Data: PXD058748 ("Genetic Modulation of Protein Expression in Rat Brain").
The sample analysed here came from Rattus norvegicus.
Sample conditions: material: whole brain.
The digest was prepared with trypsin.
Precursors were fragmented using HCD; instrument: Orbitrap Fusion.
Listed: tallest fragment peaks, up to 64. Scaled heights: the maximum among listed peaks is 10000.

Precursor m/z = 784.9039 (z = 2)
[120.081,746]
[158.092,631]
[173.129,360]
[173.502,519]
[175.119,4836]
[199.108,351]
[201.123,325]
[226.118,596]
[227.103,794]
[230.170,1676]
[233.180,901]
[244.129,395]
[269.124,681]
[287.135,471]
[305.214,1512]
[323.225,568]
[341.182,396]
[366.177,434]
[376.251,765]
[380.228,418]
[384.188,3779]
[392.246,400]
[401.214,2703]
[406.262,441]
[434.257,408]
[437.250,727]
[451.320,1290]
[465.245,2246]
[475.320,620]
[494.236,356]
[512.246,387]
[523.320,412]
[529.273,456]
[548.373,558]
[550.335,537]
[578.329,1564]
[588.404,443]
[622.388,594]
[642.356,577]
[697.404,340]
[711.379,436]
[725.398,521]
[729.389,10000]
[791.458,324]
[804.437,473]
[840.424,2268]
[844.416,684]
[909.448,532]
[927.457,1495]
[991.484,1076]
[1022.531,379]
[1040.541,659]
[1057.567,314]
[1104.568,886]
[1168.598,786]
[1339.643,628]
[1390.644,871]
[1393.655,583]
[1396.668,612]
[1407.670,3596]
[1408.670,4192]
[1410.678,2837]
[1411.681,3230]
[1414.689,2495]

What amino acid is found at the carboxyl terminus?
R (arginine).

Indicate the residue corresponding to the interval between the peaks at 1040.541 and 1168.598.
Taking the difference yields 128.057, in agreement with glutamine (Q), residue mass 128.059.

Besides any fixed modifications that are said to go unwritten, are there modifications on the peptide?
Yes, it bears a TMTpro tag on the N-terminus and carbamidomethylation on C1.

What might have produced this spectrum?
[TMTpro]-C[Carbamidomethyl]LFDSLQPER
Est. probability: 99%

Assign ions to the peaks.
ion	m/z
y1	175.119
y3	401.214
y4	529.273
y5	642.356
y6	729.389
y7	844.416
y8	991.484
y9	1104.568
b1	465.245
b2	578.329
b3	725.398
b4	840.424
b5	927.457
b6	1040.541
b7	1168.598
y1-NH3	158.092
y2-NH3	287.135
y3-NH3	384.188
y4-NH3	512.246
y6-H2O	711.379
b5-H2O	909.448
b6-H2O	1022.531
a1	437.250
a2	550.335
a3	697.404
internal SL-CO	173.129
internal PE-CO	199.108
internal SL	201.123
internal QP	226.118
internal PE	227.103
imm F	120.081
cleaved tag	305.214

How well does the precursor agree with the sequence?
Error -3.6 ppm vs. calculated m/z 784.9067.

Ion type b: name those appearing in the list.
b1, b2, b3, b4, b5, b6 and b7.

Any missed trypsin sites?
Zero.